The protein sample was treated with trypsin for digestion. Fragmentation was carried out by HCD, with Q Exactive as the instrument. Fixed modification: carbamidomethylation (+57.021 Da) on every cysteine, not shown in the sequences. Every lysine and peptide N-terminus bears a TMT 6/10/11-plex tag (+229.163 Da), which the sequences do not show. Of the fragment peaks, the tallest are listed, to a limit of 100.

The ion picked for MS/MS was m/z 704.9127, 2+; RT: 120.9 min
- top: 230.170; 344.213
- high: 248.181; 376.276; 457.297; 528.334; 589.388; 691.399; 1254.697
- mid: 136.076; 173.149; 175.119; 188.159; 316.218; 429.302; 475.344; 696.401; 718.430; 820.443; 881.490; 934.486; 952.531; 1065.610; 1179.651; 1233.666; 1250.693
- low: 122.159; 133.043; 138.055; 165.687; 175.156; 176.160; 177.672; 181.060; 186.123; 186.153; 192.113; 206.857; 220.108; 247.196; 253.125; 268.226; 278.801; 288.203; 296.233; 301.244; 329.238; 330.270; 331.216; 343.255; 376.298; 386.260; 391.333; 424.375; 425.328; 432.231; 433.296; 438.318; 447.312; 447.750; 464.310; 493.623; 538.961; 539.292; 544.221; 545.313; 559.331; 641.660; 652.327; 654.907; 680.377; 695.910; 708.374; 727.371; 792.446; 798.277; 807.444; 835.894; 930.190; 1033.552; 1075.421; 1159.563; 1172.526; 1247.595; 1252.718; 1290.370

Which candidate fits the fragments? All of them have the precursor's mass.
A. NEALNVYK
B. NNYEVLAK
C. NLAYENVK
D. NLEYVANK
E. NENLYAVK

C fits best. Number of matched b and y ions: 4 for A, 5 for B, 14 for C, 6 for D and 6 for E.

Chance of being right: 99%
Interpreted peaks:
- whole tag, 230.17
- b1, 344.21
- y1, 376.28
- b3, 528.33
- b2, 457.30
- y3, 589.39
- b4, 691.40
- a2, 429.30
- b6, 934.49
- immonium Y, 136.08
- y5, 881.49
- b5, 820.44
- y6, 952.53
- p-NH3++, 696.40
- a1, 316.22
- y4, 718.43
- y7, 1065.61
- y2, 475.34
- b7, 1033.55
- a5, 792.45
- p-H2O++, 695.91